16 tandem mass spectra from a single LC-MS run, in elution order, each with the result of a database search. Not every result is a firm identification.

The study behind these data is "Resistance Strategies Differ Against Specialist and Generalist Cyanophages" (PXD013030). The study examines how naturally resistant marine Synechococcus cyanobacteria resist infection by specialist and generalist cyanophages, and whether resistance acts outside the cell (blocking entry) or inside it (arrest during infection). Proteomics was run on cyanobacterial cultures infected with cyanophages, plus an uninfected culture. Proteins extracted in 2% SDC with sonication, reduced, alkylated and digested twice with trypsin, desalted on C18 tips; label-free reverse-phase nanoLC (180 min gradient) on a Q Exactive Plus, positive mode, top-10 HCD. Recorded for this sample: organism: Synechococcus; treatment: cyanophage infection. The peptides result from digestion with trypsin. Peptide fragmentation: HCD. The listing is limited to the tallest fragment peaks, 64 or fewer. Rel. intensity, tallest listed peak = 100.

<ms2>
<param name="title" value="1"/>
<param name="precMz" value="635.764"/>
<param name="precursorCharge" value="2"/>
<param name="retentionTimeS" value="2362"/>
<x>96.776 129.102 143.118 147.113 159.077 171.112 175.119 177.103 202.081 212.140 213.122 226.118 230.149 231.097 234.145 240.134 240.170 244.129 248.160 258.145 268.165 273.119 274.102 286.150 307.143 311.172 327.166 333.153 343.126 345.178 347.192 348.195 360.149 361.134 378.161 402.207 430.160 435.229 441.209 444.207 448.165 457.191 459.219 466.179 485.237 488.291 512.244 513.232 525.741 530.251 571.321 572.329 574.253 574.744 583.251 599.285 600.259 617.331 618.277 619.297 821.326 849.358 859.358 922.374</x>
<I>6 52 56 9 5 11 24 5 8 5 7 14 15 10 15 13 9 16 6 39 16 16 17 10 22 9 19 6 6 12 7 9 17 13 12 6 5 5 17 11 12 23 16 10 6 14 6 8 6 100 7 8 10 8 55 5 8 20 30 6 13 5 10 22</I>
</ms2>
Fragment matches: nothing assigned
Top candidate: unidentified

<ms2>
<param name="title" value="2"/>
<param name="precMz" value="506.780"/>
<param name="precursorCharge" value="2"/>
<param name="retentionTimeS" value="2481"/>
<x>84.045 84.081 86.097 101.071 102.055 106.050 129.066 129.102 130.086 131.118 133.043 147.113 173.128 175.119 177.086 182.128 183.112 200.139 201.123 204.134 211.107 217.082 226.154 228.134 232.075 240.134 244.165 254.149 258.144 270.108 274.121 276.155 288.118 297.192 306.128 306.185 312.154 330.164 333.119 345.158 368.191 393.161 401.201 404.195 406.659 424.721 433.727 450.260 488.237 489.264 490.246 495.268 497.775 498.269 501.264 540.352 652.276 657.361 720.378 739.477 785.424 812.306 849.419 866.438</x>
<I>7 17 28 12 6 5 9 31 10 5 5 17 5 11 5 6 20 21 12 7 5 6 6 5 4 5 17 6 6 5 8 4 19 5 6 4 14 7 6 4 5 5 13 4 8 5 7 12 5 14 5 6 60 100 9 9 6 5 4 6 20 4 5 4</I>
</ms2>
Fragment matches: y1+ +K = 147.113 | y2+ +E = 276.155 | y4+ +PQ = 501.264 | y5+ +R = 657.361 | y6+ +Q = 785.424 | b2+ +QV = 228.134 | b7+ = 866.438 | b7++ = 433.727 | y1-H2O+ = 129.102 | y1-NH3+ = 130.086 | y2-H2O+ = 258.144 | b2-NH3+ = 211.107 | b4-NH3+ = 495.268 | b6-NH3+ = 720.378 | b7-NH3+ = 849.419 | b7-H2O++ = 424.721 | a1+ = 101.071 | a2+ = 200.139 | precursor-H2O++ = 497.775 | precursor-NH3++ = 498.269 | imm. E-H2O = 84.045 | imm. K-NH3 = 84.081 | imm. E = 102.055
Top candidate: QVQRPQEK
P(correct): 98%

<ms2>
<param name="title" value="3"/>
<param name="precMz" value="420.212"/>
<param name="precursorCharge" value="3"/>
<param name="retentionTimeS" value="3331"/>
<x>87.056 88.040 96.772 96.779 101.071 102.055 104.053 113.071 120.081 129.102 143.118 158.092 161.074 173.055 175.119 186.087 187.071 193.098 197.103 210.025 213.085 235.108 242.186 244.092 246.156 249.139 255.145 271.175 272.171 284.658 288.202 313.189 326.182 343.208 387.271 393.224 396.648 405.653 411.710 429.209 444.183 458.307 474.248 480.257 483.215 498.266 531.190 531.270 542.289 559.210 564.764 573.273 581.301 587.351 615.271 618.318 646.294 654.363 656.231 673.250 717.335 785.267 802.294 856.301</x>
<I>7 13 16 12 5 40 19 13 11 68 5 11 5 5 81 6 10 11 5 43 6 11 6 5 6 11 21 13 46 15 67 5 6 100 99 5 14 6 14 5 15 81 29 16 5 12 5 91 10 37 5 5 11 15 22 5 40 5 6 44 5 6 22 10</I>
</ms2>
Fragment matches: y1+ +R = 175.119 | y2+ +P = 272.171 | y3+ +A = 343.208 | y4+ +M = 474.248 | y5+ +G = 531.270 | y6+ +D = 646.294 | y7+ +A = 717.335 | y11++ = 573.273 | b2+ +IK = 242.186 | b5+ +N[Deamidated]GQ = 542.289 | y1-NH3+ = 158.092 | y2-NH3+ = 255.145 | y3-NH3+ = 326.182 | int(ADG) = 244.092 | int(KN[Deamidated]GQ) = 429.209 | imm. D = 88.040 | imm. Q = 101.071 | imm. M = 104.053
Top candidate: IKN[Deamidated]GQADGMAPR
P(correct): 95%

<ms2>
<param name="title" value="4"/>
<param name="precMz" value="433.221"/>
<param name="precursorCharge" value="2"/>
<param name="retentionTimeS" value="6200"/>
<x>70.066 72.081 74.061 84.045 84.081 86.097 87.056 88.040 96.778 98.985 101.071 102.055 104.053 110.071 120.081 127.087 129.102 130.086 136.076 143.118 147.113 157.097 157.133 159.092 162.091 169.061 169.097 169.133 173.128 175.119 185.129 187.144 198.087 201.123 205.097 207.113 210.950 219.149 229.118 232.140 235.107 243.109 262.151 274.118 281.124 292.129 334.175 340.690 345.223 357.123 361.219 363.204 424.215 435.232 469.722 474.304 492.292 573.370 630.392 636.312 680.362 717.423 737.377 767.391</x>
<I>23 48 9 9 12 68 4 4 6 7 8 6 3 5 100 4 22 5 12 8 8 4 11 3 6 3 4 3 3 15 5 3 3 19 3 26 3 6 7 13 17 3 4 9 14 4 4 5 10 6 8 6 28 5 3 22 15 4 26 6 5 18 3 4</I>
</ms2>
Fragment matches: y1+ +R = 175.119 | y2+ +G = 232.140 | y3+ +L = 345.223 | y4+ +F = 492.292 | y7+ +GGM = 737.377 | b3+ +QGG = 243.109 | b2-NH3+ = 169.061 | b4-NH3+ = 357.123 | a1+ = 101.071 | precursor-H2O++ = 424.215 | imm. Q-NH3 = 84.045 | imm. L/I = 86.097 | imm. M = 104.053 | imm. F = 120.081
Top candidate: QGGMFLGR
P(correct): 95%

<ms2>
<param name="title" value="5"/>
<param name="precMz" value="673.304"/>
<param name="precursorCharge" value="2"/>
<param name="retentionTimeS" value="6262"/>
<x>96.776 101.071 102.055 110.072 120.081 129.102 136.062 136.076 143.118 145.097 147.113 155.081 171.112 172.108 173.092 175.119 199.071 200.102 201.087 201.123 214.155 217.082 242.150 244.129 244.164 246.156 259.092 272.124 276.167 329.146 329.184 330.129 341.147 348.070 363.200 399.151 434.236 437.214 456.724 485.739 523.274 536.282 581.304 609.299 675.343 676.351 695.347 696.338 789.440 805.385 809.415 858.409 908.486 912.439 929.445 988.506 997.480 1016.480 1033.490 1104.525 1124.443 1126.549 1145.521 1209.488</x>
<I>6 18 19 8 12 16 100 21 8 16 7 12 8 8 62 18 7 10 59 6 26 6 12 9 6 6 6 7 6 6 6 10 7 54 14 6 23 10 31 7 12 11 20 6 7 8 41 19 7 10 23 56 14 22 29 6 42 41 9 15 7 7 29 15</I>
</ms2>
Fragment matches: y1+ +R = 175.119 | y2+ +T = 276.167 | y3+ +S = 363.200 | y4+ +A = 434.236 | y5+ +F = 581.304 | y6+ +N = 695.347 | y7+ +Y = 858.409 | y8+ +A = 929.445 | y9+ +S = 1016.480 | y10+ +E = 1145.521 | b2+ +AE = 201.087 | b3+ +E = 330.129 | b4-H2O+ = 399.151 | a2+ = 173.092 | imm. E = 102.055 | imm. F = 120.081 | imm. Y = 136.076
Top candidate: AEESAYNFASTR
P(correct): 99%

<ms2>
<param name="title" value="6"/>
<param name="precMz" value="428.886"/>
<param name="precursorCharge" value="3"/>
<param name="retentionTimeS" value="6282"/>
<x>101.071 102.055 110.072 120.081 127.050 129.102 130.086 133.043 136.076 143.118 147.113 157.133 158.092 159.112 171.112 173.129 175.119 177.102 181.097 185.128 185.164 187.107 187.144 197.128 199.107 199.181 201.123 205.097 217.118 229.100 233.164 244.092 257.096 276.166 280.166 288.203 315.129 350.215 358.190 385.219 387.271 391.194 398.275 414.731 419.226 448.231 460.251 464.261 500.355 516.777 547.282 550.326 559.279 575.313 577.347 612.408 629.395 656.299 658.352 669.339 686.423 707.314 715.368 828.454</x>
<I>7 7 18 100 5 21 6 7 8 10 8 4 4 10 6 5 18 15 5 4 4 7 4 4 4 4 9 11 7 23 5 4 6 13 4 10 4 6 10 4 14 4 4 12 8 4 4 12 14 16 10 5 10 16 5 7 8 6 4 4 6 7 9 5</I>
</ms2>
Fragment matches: y1+ +R = 175.119 | y2+ +T = 276.166 | y3+ +D = 391.194 | y5+ +GV = 547.282 | y6+ +C[Carbamidomethyl] = 707.314 | b5+ = 464.261 | b6+ +I = 577.347 | y1-NH3+ = 158.092 | imm. H = 110.072 | imm. C(cam) = 133.043
Top candidate: HGLVGIC[Carbamidomethyl]GVDTR as its M+1 isotope
P(correct): 90%

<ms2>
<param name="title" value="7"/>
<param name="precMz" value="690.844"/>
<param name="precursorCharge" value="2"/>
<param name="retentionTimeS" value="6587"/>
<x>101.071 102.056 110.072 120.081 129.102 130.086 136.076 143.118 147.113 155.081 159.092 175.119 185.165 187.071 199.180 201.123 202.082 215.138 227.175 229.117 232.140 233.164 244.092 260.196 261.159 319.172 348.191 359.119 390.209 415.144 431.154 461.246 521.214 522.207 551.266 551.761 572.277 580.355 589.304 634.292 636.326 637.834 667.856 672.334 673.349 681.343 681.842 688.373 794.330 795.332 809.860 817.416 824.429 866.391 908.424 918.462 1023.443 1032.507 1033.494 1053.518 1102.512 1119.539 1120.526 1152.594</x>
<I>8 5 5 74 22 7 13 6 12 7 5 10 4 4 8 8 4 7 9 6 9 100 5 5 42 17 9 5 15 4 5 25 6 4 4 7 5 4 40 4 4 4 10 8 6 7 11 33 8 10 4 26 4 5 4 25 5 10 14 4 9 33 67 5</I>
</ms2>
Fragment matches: y1+ +R = 175.119 | y2+ +G = 232.140 | y3+ +S = 319.172 | y4+ +A = 390.209 | y5+ +A = 461.246 | y6+ +Q = 589.304 | y7+ +V = 688.373 | y8+ +E = 817.416 | y9+ +T = 918.462 | y10+ +N[Deamidated] = 1033.494 | y11+ +S = 1120.526 | b2+ +FL = 261.159 | b3+ +S = 348.191 | y6-NH3+ = 572.277 | y11-H2O+ = 1102.512 | y11-H2O++ = 551.761 | a2+ = 233.164 | precursor-H2O++ = 681.842 | int(LS) = 201.123 | int(EV) = 229.117 | imm. Q = 101.071 | imm. E = 102.056 | imm. F = 120.081
Top candidate: FLSN[Deamidated]TEVQAASGR
P(correct): 98%

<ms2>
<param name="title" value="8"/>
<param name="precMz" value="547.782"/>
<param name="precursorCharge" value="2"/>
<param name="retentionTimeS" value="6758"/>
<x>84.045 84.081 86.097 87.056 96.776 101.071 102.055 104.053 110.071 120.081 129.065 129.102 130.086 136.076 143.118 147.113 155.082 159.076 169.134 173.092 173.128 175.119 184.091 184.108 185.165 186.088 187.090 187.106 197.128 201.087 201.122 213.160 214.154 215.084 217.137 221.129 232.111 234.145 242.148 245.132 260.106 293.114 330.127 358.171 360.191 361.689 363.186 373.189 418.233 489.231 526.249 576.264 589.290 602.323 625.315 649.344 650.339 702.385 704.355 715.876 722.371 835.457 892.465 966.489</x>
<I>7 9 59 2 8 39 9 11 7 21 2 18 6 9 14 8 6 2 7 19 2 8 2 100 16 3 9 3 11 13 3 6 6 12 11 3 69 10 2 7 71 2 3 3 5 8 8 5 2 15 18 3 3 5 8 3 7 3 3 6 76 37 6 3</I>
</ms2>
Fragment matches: y1+ +K = 147.113 | y2+ +S = 234.145 | y3+ +E = 363.186 | y4+ +Y = 526.249 | y5+ +V = 625.315 | y6+ +P = 722.371 | y6++ = 361.689 | y7+ +L = 835.457 | y7++ = 418.233 | y8+ +M = 966.489 | b1+ +[Carbamidomethyl]-A = 129.065 | b2+ +M = 260.106 | b3+ +L = 373.189 | y1-H2O+ = 129.102 | y1-NH3+ = 130.086 | y6-H2O+ = 704.355 | a1+ = 101.071 | a2+ = 232.111 | int(PV-CO) = 169.134 | int(PV) = 197.128 | int(ML-CO) = 217.137 | int(ML) = 245.132 | int(YE) = 293.114 | int(PVY) = 360.191 | int(PVYE) = 489.231 | int(PVYES) = 576.264 | imm. E-H2O = 84.045 | imm. K-NH3 = 84.081 | imm. L/I = 86.097 | imm. E = 102.055 | imm. M = 104.053 | imm. Y = 136.076
Top candidate: [Carbamidomethyl]-AMLPVYESK
P(correct): 80%
Could also be: something unlisted 20%

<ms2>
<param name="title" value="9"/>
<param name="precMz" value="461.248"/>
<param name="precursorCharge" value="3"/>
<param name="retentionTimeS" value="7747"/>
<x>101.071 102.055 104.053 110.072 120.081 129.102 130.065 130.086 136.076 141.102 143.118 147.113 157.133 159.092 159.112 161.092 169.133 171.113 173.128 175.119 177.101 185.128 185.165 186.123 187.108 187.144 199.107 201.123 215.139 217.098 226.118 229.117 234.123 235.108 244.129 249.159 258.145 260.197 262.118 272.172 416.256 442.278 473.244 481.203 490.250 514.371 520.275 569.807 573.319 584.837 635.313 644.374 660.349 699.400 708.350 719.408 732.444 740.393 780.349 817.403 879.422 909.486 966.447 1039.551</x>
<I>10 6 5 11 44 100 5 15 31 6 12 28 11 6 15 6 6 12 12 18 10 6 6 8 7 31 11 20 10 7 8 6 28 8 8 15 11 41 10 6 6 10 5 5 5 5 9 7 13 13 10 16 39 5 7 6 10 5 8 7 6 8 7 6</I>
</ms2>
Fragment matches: y1+ +K = 147.113 | y2+ +I = 260.197 | y4+ +DD = 490.250 | y6+ +HI = 740.393 | y9++ +GLE = 520.275 | y10++ +V = 569.807 | b2+ +[Carbamidomethyl]-VS = 244.129 | y1-NH3+ = 130.086 | b2-H2O+ = 226.118 | a1+ = 129.102 | int(HIDD) = 481.203 | imm. E = 102.055 | imm. H = 110.072
Top candidate: [Carbamidomethyl]-VSVGLEHIDDIK
P(correct): 75%
Could also be: something unlisted 25%

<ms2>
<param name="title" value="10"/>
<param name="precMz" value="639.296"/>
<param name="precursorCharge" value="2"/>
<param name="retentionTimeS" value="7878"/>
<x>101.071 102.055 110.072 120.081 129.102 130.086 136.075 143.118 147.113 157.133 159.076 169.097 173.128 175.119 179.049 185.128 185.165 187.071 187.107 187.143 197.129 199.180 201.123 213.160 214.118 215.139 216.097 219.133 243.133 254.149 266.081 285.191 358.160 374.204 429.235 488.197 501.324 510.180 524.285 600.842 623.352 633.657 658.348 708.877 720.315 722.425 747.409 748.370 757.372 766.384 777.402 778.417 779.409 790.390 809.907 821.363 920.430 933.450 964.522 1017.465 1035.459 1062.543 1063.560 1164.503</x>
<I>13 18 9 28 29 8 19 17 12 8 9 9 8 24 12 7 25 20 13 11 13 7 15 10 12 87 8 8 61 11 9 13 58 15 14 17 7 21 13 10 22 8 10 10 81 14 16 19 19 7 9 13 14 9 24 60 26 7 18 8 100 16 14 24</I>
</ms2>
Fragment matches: y5+ = 510.180 | y7+ +PL = 720.315 | y8+ +T = 821.363 | y9+ +V = 920.430 | y10+ +D = 1035.459 | y11+ +E = 1164.503 | b2+ +LE = 243.133 | b3+ +D = 358.160 | y2-H2O+ = 187.071 | a2+ = 215.139 | int(VT-CO) = 173.128 | int(VT) = 201.123 | imm. E = 102.055
Top candidate: LEDVTPLPEGEG and a sodium ion in place of a proton (+21.982 Da), position not fixed by the fragments
P(correct): 90%

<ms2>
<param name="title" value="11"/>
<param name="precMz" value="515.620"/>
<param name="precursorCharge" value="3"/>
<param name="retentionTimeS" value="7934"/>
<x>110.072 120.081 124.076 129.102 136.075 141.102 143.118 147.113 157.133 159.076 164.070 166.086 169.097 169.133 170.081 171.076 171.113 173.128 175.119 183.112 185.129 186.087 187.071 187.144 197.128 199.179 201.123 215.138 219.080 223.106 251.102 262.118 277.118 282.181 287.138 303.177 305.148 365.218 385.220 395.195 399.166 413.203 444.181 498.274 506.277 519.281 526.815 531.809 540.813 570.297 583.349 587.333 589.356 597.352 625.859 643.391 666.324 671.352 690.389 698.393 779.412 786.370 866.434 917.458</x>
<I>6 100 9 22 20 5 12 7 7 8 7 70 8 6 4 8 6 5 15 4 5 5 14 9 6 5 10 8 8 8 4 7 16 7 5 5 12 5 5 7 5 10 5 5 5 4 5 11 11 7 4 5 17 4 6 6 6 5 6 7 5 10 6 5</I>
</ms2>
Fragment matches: y1+ +F = 166.086 | b4+ = 385.220 | b6+ +GQ = 570.297 | b7+ +K = 698.393 | b11++ = 540.813 | b12++ +I = 597.352 | b13++ +G = 625.859 | b14++ +E = 690.389 | y2-H2O+ = 277.118 | y13-H2O++ = 671.352 | b2-NH3+ = 169.097 | b11-H2O++ = 531.809 | int(IG-CO) = 143.118 | int(AL-CO) = 157.133 | int(GE-CO) = 159.076 | int(IG) = 171.113 | int(AL) = 185.129 | int(GQ) = 186.087 | int(GE) = 187.071 | int(LT-CO) = 187.144 | int(LT-H2O) = 197.128 | int(LT) = 215.138 | int(PAL) = 282.181 | imm. F = 120.081
Top candidate: KGQAGQKPALTIGEF
P(correct): 99%

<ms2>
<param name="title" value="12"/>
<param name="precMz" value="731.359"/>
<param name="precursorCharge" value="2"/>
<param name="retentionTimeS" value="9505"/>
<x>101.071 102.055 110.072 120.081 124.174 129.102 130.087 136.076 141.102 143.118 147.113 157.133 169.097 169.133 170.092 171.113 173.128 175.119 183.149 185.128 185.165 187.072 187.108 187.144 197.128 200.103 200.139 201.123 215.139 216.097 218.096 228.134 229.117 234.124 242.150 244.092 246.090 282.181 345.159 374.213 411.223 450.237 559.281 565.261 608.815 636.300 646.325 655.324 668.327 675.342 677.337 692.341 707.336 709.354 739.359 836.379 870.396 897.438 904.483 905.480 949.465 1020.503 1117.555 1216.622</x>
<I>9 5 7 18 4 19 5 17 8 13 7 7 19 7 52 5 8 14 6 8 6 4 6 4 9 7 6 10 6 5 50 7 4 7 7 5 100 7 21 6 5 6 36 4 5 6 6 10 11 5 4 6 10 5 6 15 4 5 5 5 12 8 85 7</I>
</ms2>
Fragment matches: y1+ +K = 147.113 | y4+ +AMT = 450.237 | y5+ +D = 565.261 | y6+ +A = 636.300 | y7+ +A = 707.336 | y8+ +E = 836.379 | y9+ +I = 949.465 | y10+ +A = 1020.503 | y11+ +P = 1117.555 | y11++ = 559.281 | y12+ +V = 1216.622 | y12++ = 608.815 | b2+ +[Carbamidomethyl]-GM = 246.090 | b3+ +V = 345.159 | y1-H2O+ = 129.102 | y1-NH3+ = 130.087 | a2+ = 218.096 | int(PA-CO) = 141.102 | int(AI-CO) = 157.133 | int(PA) = 169.097 | int(VP-CO) = 169.133 | int(AI) = 185.128 | int(AD) = 187.072 | int(VP) = 197.128 | int(PAI) = 282.181 | int(PAIE) = 411.223 | imm. E = 102.055
Top candidate: [Carbamidomethyl]-GMVPAIEAADAMTK
P(correct): 50%
Could also be: GM[Carbamidomethyl]VPAIEAADAMTK 20%; something unlisted 30%
Too few site-determining ions to place the modification firmly.

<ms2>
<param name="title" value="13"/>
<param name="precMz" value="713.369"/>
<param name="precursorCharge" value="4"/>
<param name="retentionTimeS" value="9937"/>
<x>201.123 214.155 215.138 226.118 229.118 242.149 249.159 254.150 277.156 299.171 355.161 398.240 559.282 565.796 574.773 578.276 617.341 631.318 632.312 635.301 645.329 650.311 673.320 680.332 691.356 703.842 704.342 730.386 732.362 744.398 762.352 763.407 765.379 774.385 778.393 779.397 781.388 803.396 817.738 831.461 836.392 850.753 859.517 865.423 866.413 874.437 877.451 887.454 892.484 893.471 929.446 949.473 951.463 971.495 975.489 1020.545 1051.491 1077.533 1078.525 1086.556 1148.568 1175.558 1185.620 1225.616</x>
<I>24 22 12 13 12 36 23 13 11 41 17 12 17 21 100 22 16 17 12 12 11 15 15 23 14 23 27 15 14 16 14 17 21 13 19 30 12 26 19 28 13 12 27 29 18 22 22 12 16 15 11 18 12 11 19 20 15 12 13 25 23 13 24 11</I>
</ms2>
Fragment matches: y5+ = 617.341 | y6+ +D = 732.362 | y7+ +A = 803.396 | y8+ +A = 874.437 | y9+ +T = 975.489 | y11+ +EA = 1175.558 | b2+ +IQ = 242.149 | b4++ +VR = 249.159 | a2+ = 214.155
Top candidate: IQVRFRDGEQVYAIEATAADGEQKR
P(correct): 40%
Could also be: something unlisted 60%

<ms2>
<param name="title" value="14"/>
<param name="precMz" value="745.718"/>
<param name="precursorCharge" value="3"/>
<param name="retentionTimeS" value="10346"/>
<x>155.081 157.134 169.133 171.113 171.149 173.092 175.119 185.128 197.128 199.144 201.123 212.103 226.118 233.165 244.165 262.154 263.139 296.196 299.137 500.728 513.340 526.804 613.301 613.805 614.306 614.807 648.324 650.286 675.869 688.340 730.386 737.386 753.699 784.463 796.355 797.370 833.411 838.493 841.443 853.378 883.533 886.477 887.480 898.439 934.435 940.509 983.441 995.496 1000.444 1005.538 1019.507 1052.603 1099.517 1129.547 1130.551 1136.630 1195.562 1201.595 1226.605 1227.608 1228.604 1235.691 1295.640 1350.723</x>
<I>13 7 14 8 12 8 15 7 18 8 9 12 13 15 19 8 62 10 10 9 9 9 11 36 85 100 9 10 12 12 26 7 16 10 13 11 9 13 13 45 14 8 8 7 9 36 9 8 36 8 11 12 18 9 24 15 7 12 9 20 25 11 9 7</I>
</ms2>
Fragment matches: y1+ +R = 175.119 | y2+ +S = 262.154 | y7+ = 796.355 | y8+ +G = 853.378 | y9+ +F = 1000.444 | y9++ = 500.728 | y10+ +V = 1099.517 | y12+ +PV = 1295.640 | y12++ = 648.324 | b7+ = 841.443 | b8+ +V = 940.509 | b10+ +PV = 1136.630 | b11+ +V = 1235.691 | b3-H2O++ = 169.133 | int(VPV) = 296.196
Top candidate: KLIDQDQVPVVFGGW[Dioxidation]TSASR
P(correct): 35%
Could also be: something unlisted 65%

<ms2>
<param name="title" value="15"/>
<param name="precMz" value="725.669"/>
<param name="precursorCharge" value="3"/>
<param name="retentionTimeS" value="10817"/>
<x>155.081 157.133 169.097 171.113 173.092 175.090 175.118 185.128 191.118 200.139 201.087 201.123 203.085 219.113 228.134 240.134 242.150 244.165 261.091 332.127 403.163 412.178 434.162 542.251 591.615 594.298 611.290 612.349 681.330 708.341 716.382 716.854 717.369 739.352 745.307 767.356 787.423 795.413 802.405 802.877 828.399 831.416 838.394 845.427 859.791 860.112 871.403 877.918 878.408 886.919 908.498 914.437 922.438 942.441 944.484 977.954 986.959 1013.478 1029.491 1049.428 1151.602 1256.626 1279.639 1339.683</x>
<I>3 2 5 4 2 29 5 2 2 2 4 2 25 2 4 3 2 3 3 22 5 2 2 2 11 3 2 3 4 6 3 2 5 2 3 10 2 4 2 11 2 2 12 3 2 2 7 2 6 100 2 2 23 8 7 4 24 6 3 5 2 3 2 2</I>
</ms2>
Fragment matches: y1+ +R = 175.118 | y5+ = 594.298 | y6+ +N = 708.341 | y7+ +Y = 871.403 | y8+ +A = 942.441 | y9+ +A = 1013.478 | y13+ = 1339.683 | y15++ +GD[Cation:Na] = 767.356 | y16++ +A = 802.877 | y17++ +A = 838.394 | y18++ +P = 886.919 | y19++ +A = 922.438 | y20++ +E = 986.959 | b2+ +AM = 203.085 | b3+ +E = 332.127 | b4+ +A = 403.163 | b12+ = 1049.428 | y18-H2O++ = 877.918 | y18-NH3++ = 878.408 | y20-H2O++ = 977.954 | a2+ = 175.090 | int(AL-CO) = 157.133 | int(AP) = 169.097 | int(EA-CO) = 173.092 | int(AL) = 185.128 | int(EA) = 201.087 | int(APA) = 240.134 | int(ME) = 261.091 | int(PAAGD[Cation:Na]) = 434.162
Top candidate: AMEAPAAGDAAALAAYNNTFGR, carrying a sodium ion in place of a proton (+21.982 Da) at an undetermined site
P(correct): 90%

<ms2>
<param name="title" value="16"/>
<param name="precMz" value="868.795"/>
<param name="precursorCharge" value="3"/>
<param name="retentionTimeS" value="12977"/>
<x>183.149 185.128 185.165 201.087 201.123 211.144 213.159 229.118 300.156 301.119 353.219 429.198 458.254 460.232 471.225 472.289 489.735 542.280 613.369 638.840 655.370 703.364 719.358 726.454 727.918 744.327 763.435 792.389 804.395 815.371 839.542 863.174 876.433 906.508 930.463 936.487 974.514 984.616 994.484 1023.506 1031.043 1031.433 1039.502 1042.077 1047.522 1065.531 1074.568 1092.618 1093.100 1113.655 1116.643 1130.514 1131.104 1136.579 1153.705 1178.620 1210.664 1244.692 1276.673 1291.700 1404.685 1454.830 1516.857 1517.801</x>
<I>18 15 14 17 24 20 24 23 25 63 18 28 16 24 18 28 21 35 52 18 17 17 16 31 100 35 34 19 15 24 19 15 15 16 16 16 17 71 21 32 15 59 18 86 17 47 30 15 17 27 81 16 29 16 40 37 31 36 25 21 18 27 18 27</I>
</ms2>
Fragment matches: y8++ = 472.289 | y10+ +PL = 1153.705 | y13+ +SFE = 1516.857 | y19++ = 1042.077 | y20++ +T = 1092.618
Top candidate: TGC[Carbamidomethyl]TTPGDALLSFEPLEEGVLIKR as its M+1 isotope
P(correct): 60%
Could also be: something unlisted 40%